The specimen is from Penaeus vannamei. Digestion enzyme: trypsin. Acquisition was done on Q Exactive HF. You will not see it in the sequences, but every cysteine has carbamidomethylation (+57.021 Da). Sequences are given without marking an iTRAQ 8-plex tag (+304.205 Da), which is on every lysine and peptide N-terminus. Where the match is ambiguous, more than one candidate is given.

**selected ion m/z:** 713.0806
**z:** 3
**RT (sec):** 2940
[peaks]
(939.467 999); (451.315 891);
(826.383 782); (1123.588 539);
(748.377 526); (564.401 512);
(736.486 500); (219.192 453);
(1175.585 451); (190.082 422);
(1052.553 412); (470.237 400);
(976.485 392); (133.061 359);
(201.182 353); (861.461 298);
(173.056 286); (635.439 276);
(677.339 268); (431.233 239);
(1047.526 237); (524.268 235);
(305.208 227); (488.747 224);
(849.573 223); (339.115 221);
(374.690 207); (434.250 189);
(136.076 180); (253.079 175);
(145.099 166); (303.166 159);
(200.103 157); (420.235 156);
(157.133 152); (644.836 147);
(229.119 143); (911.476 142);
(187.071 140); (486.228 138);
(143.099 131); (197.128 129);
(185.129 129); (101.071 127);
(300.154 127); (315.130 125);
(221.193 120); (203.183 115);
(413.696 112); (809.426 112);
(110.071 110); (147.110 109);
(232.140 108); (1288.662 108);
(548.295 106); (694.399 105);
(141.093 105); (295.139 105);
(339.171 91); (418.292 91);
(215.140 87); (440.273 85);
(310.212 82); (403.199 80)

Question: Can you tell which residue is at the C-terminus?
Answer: K, lysine.

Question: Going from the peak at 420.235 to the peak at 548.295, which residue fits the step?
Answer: Subtraction gives 128.060, which matches the residue mass of glutamine (Q) (128.059).

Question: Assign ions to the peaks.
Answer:
| m/z | ion |
|---|---|
| 451.32 | y1 |
| 564.40 | y2 |
| 635.44 | y3 |
| 736.49 | y4 |
| 849.57 | y5 |
| 420.24 | b1 |
| 548.30 | b2 |
| 677.34 | b3 |
| 748.38 | b4 |
| 861.46 | b5 |
| 976.49 | b6 |
| 1047.53 | b7 |
| 1175.59 | b8 |
| 1288.66 | b9 |
| 300.15 | ALD internal |
| 315.13 | DAQ internal |
| 101.07 | immonium Q |

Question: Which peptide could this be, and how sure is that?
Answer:
* DQEALDAQLITAIK	99%